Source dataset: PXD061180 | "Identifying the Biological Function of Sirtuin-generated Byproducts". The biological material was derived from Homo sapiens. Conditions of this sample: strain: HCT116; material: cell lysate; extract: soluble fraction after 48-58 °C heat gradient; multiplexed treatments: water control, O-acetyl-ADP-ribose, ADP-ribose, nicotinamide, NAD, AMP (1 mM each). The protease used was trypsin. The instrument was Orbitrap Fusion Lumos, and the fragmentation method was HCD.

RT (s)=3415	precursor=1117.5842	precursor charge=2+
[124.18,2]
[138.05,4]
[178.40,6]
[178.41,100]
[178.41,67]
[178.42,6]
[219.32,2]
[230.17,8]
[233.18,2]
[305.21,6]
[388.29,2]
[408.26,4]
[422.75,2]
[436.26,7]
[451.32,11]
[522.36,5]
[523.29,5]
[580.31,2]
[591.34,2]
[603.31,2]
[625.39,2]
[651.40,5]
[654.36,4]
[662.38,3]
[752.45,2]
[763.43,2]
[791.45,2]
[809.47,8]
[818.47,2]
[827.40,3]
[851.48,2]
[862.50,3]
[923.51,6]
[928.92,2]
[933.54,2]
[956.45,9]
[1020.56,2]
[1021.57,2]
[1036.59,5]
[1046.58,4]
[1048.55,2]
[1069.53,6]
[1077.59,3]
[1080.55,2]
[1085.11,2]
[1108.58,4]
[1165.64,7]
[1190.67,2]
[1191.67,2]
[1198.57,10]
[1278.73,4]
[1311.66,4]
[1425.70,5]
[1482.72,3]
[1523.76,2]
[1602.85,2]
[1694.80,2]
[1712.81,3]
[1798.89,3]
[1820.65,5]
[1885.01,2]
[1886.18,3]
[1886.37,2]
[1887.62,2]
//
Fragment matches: y1 +K(tmtpro) = 451.32, y2 +A = 522.36, y3 +E = 651.40, y4 +T = 752.45, y5 +G = 809.47, y6 +N = 923.51, y7 +L = 1036.59, y8 +E = 1165.64, y9 +L = 1278.73, b1 +(tmtpro)-M = 436.26, b2 +S = 523.29, b3 +G = 580.31, b5 +GW(kyn) = 827.40, b6 +E = 956.45, b7 +L = 1069.53, b8 +E = 1198.57, b9 +L = 1311.66, b10 +N = 1425.70, b11 +G = 1482.72, b13 +TE = 1712.81, y5-H2O = 791.45, b13-H2O = 1694.80, a1 = 408.26, prec-H2O++ = 1108.58, cleaved tag = 305.21
Shortlist:
* (tmtpro)-MSGGW(kyn)ELELNGTEAK(tmtpro), probability 90%
Modifications: a TMTpro tag on the N-terminus, oxidation to kynurenine on W5 and a TMTpro tag on K15
Precursor error: -0.3 ppm
Intensity explained: 33%
Backbone bonds with an ion: 13 of 14
Species: Homo sapiens
Stretches of unproven order: G4-W5